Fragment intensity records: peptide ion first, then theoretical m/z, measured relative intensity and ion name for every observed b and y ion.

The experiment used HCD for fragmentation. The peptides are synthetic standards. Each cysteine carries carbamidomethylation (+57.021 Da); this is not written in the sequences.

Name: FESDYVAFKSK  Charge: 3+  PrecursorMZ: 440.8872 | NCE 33
147.11 | 115 = y1
234.14 | 243 = y2
255.16 | 24 = y4(2+)
277.12 | 256 = b2
290.68 | 56 = y5(2+)
340.21 | 20 = y6(2+)
362.24 | 261 = y3
364.15 | 42 = b3
421.74 | 86 = y7(2+)
479.18 | 171 = b4
479.26 | 44 = y8(2+)
509.31 | 372 = y4
522.77 | 96 = y9(2+)
580.35 | 999 = y5
642.24 | 57 = b5
679.41 | 354 = y6
842.48 | 132 = y7
957.50 | 51 = y8

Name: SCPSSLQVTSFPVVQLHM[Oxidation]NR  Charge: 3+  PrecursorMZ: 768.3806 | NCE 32
175.12 | 59 = y1
248.07 | 911 = b2
289.16 | 51 = y2
436.20 | 169 = y3
457.24 | 67 = y7(2+)
555.30 | 648 = y9(2+)
573.26 | 430 = y4
686.34 | 776 = y5
722.87 | 255 = y12(2+)
772.41 | 323 = y13(2+)
814.40 | 429 = y6
836.44 | 126 = y14(2+)
913.47 | 325 = y7
1012.54 | 61 = y8
1028.54 | 350 = y18(2+)
1109.59 | 999 = y9
1256.66 | 149 = y10
1343.69 | 83 = y11
1444.74 | 172 = y12

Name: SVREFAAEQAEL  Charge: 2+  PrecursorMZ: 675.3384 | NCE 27
132.10 | 175 = y1
187.11 | 46 = b2
261.14 | 263 = y2
332.18 | 179 = y3
343.21 | 113 = b3
345.68 | 13 = b6(2+)
381.20 | 72 = b7(2+)
445.72 | 529 = b8(2+)
460.24 | 120 = y4
472.25 | 75 = b4
509.75 | 999 = b9(2+)
545.27 | 862 = b10(2+)
589.28 | 41 = y5
609.79 | 128 = b11(2+)
619.32 | 211 = b5
660.32 | 16 = y6
690.36 | 438 = b6
731.36 | 14 = y7
761.39 | 794 = b7
890.44 | 881 = b8
1018.50 | 770 = b9
1089.53 | 798 = b10
1163.57 | 35 = y10
1218.57 | 218 = b11

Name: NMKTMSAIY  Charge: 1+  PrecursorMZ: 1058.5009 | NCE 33
246.09 | 396 = b2
295.17 | 46 = y2
374.19 | 364 = b3
475.23 | 999 = b4
606.27 | 325 = b5
693.31 | 305 = b6
764.34 | 495 = b7
813.42 | 183 = y7
877.43 | 389 = b8